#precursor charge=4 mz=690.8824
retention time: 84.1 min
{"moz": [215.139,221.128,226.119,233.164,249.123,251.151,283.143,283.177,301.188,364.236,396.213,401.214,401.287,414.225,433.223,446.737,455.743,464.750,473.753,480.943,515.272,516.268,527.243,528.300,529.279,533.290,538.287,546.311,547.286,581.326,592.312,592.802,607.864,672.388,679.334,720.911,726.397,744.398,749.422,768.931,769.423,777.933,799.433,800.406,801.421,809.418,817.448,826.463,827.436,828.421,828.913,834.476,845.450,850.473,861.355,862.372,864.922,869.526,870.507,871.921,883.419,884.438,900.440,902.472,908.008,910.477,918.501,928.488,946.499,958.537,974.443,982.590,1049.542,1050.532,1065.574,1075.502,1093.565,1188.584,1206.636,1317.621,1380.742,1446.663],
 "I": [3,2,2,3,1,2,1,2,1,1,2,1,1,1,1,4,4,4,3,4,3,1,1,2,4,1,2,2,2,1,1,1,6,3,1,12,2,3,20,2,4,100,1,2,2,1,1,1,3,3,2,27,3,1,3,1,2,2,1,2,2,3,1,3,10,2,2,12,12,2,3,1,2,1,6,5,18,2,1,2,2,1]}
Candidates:
* EFRLPTTTFIGGPENTLSLREIIR (confident, 99%)
PTMs: none
Formula: C124H202N34O37
Monoisotopic mass: 2759.4970 Da
Mass error: +1.3 ppm
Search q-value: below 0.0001
Protein: 2-oxoglutarate dehydrogenase-like, mitochondrial (Ogdhl, E9Q7L0)
Protein positions: 191-214
Residues whose order the peaks leave open: E1-R3, L4-T6, N15-E21, I22-R24
Fragment assignments:
215.14	int. TL
249.12	a2
401.29	y3
414.23	b7-H2O(2+)
433.22	b3
464.75	b8-H2O(2+)
473.75	b8(2+)
480.94	y12(3+)
529.28	b4-NH3
538.29	b9-H2O(2+)
547.29	b9(2+)
607.86	y10(2+)
672.39	y11(2+)
720.91	y12(2+)
726.40	b6-H2O
744.40	b6
749.42	y13(2+)
768.93	y14-H2O(2+)
769.42	y14-NH3(2+)
777.93	y14(2+)
827.44	b7-H2O
828.42	b7-NH3
834.48	y15(2+)
845.45	b7
869.53	y7-NH3
908.01	y16(2+)
918.50	a8
928.49	b8-H2O
946.50	b8
958.54	y17(2+)
1065.57	a9
1093.57	b9

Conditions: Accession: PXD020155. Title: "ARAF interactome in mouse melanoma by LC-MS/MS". Organism: Mus musculus. Sample conditions: strain: NRAS-mutated mouse melanoma cells; material: cultured melanoma cells; medium: HAM F-12 with 10% fetal bovine serum; extract: anti-ARAF immunoprecipitation, on-bead tryptic digest. Peptides were produced with trypsin as the protease. Acquired on Q Exactive HF-X with HCD.